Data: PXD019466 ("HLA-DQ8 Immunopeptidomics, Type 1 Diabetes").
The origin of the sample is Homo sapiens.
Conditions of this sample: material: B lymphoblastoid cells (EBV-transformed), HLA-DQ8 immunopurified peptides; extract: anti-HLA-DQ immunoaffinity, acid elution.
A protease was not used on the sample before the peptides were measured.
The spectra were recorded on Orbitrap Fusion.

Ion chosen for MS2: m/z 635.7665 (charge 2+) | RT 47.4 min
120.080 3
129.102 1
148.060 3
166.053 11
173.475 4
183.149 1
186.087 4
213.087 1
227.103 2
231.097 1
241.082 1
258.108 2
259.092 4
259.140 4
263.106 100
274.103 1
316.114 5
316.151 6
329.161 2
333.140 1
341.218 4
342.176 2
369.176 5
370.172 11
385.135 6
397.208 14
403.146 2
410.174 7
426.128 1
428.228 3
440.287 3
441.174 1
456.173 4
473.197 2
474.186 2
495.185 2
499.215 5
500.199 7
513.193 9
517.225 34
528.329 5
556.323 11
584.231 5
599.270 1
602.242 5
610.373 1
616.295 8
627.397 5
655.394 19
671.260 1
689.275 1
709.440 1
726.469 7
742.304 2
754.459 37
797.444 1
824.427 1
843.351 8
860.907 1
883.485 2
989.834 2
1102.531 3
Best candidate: ETGDAGASATFPM[Oxidation]
Assignment confidence: 0.99
Molecular formula: C52H79N13O22S
Theoretical neutral mass: 1269.5183 Da
Precursor neutral mass: 1269.518 Da
Residues whose order the peaks leave open: E1-T2, G3-D4, G6-A7, A9-T10
Peaks accounted for:
120.080 3 Imm-F
129.102 1 ?
148.060 3 ?
166.053 11 y1
173.475 4 ?
183.149 1 ?
186.087 4 ?
213.087 1 b2-H2O
227.103 2 ?
231.097 1 b2
241.082 1 ?
258.108 2 ?
259.092 4 ?
259.140 4 ?
263.106 100 y2
274.103 1 int TGD
316.114 5 ?
316.151 6 ?
329.161 2 ?
333.140 1 ?
341.218 4 ?
342.176 2 ?
369.176 5 ?
370.172 11 ?
385.135 6 b4-H2O
397.208 14 ?
403.146 2 b4
410.174 7 y3
426.128 1 ?
428.228 3 ?
440.287 3 ?
441.174 1 ?
456.173 4 b5-H2O
473.197 2 ?
474.186 2 b5
495.185 2 ?
499.215 5 ?
500.199 7 ?
513.193 9 b6-H2O
517.225 34 ?
528.329 5 ?
556.323 11 ?
584.231 5 b7-H2O
599.270 1 ?
602.242 5 b7
610.373 1 ?
616.295 8 ?
627.397 5 ?
655.394 19 ?
671.260 1 b8-H2O
689.275 1 b8
709.440 1 ?
726.469 7 ?
742.304 2 b9-H2O
754.459 37 ?
797.444 1 ?
824.427 1 ?
843.351 8 b10-H2O
860.907 1 ?
883.485 2 ?
989.834 2 ?
1102.531 3 ?